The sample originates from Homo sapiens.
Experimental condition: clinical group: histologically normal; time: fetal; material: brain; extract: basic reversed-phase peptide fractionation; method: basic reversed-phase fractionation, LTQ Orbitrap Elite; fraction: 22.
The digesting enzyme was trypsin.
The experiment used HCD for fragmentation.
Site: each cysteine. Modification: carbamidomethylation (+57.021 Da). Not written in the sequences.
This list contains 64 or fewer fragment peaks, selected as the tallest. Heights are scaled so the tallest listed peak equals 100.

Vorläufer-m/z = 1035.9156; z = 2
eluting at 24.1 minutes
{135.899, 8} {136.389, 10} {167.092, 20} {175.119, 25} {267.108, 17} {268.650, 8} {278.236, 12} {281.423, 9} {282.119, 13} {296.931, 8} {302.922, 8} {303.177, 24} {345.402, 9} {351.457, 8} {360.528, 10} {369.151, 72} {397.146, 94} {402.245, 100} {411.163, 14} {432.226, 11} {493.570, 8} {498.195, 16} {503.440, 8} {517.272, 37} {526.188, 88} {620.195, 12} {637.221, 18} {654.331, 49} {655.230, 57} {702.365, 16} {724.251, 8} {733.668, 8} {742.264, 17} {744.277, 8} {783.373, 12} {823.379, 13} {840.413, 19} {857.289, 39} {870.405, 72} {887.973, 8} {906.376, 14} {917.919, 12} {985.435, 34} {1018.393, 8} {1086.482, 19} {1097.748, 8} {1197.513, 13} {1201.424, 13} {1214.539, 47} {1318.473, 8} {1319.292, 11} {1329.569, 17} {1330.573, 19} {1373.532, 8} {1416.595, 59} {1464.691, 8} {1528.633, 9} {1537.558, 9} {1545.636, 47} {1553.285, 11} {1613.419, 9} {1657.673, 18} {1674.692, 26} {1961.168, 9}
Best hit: DSGHEESDQTDSEHDVQR (99%)
Modifications: none; Elemental formula: C79H119N27O39; Theoretical neutral mass: 2069.8158 Da; Error: +0.4 ppm; Share of listed intensity explained: 75%; Bonds covered: 15 of 17; Organism: Homo sapiens
Fragment ions:
402.245  y3+
397.146  b4+
526.188  b5+
870.405  y7+
369.151  a4+
1416.595  y12+
655.230  b6+
654.331  y5+
1545.636  y13+
1214.539  y10+
857.289  b8+
517.272  y4+
985.435  y8+
1674.692  y14+
175.119  y1+
303.177  y2+
1330.573  y11+ 13C
1086.482  y9+
637.221  b6-H2O+
1329.569  y11+
267.108  int(HE)
742.264  b7+
498.195  a5+
906.376  y15++
411.163  int(SGHE)
1201.424  b11+
1197.513  y10-NH3+
282.119  int(SGH)
783.373  y6+
724.251  b7-H2O+